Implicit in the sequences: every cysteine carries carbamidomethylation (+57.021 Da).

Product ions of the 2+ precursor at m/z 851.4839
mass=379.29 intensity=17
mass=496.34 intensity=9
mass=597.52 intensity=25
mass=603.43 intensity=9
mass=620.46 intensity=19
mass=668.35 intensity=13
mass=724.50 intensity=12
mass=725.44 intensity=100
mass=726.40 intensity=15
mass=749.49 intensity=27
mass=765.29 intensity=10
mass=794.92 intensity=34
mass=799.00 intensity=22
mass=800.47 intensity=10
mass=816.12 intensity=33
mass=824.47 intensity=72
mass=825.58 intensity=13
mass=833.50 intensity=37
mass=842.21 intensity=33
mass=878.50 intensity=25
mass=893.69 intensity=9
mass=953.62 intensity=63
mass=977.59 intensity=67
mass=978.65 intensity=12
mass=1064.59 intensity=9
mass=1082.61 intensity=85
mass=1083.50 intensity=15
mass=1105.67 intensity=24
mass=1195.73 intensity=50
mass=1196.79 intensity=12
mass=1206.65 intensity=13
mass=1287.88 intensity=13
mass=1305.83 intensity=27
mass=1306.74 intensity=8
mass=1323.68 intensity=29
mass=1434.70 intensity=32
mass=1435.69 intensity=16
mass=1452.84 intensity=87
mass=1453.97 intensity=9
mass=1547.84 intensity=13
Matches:
  LK[Label:13C(6)15N(2)]EQLEEVGATVEIK[Label:13C(6)15N(2)] (50%)
  LK[Label:13C(6)15N(2)]EQLEEVGATVELK[Label:13C(6)15N(2)] (50%)
The sequence fits with Ile and with Leu.
Fragment annotation, assuming the first: 379.29: b3, 496.34: y4, 597.52: y5, 603.43: b5-NH3, 620.46: b5, 668.35: y6, 725.44: y7, 726.40: y7 iso1, 749.49: b6, 794.92: y14++, 824.47: y8, 825.58: y8 iso1, 842.21: prec-H2O++, 878.50: b7, 953.62: y9, 977.59: b8, 978.65: b8 iso1, 1064.59: y10-H2O, 1082.61: y10, 1083.50: y10 iso1, 1105.67: b10, 1195.73: y11, 1196.79: y11 iso1, 1206.65: b11, 1305.83: b12, 1323.68: y12, 1434.70: b13, 1435.69: b13 iso1, 1452.84: y13, 1453.97: y13 iso1, 1547.84: b14

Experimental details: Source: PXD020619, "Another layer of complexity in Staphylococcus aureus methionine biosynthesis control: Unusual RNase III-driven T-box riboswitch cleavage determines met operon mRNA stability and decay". Species sampled: Staphylococcus aureus subsp. aureus str. Newman. Conditions of this sample: strain: Newman; material: cells; medium: chemically defined medium without methionine; treatment: methionine addition after methionine deprivation; dose: 10 mM methionine. Digestion: trypsin. Low-resolution MS/MS; allow 0.5 m/z on fragment masses.